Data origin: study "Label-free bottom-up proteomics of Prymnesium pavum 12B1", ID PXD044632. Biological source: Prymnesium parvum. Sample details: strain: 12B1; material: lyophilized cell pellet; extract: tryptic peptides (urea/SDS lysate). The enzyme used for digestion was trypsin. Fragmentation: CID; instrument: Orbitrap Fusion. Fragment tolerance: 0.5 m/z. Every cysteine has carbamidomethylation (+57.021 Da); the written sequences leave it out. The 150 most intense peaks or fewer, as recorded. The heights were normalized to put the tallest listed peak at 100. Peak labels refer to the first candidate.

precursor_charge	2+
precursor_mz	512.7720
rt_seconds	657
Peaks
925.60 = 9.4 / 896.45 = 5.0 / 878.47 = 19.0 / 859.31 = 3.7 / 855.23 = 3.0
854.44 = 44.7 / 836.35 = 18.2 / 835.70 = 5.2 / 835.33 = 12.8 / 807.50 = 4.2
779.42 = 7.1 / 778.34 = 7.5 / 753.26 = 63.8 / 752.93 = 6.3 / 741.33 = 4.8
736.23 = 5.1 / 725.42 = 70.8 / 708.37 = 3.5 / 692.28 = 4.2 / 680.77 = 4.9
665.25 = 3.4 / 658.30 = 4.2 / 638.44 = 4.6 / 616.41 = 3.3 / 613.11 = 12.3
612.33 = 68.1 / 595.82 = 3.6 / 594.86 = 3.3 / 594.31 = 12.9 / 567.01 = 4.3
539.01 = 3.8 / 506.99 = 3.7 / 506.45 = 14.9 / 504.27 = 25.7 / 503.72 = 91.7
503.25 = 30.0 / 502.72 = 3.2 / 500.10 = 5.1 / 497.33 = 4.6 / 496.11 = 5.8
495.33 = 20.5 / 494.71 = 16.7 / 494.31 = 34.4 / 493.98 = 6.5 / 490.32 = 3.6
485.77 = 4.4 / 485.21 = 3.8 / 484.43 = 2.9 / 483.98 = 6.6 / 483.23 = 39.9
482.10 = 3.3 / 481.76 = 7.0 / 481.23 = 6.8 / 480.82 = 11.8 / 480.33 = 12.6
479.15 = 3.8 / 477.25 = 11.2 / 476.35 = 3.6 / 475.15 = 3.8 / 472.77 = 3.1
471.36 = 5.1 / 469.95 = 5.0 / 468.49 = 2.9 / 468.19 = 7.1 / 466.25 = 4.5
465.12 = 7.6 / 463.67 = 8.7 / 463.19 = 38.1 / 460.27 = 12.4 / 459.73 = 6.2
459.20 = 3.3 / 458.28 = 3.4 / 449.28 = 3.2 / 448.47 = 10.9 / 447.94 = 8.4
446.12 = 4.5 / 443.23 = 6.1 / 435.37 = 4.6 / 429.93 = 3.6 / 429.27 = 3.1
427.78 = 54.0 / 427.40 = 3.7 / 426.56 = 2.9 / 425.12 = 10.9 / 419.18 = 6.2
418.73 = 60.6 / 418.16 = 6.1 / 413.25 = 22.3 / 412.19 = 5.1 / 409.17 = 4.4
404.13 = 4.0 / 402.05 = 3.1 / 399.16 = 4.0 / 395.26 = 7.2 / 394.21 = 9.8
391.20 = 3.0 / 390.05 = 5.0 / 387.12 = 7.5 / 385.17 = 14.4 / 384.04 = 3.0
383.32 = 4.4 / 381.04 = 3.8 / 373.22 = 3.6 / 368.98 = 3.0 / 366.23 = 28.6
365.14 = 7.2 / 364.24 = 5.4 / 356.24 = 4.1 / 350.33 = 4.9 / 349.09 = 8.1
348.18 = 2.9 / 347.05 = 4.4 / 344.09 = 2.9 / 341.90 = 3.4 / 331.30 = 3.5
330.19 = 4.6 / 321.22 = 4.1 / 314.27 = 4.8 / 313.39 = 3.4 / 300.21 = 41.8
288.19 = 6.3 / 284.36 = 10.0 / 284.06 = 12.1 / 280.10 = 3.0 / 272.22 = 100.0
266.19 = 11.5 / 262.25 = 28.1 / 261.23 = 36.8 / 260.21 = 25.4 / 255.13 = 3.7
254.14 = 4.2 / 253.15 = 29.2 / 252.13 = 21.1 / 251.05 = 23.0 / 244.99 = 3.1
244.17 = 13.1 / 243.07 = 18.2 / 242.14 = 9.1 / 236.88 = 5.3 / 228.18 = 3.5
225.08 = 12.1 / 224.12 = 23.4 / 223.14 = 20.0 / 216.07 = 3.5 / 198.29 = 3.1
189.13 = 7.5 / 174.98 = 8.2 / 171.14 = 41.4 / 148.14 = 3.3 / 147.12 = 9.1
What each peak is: 147.12 is y1, 284.06 is y2, 412.19 is y3, 483.23 is y4, 242.14 is y4++, 612.33 is y5, 725.42 is y6, 854.44 is y7, 427.78 is y7++, 925.60 is y8, 463.19 is y8++, 171.14 is b2, 300.21 is b3, 413.25 is b4, 741.33 is b7, 878.47 is b8, 266.19 is y2-H2O, 394.21 is y3-H2O, 594.31 is y5-H2O, 708.37 is y6-NH3, 272.22 is a3, 503.72 is prec-H2O++
Putative peptide: VAEIEAQHK (confidence 99%)
Mods: none
Formula: C44H73N13O15
Precursor mass error: -5.3 ppm
Bond coverage: 8 of 8
From protein: Ribosomal protein/NADH dehydrogenase domain-containing protein (AB1Y20_003780, A0AB34J5N8)
Protein positions: 161-169
Organism: Prymnesium parvum
Order not fixed by the main ion series: none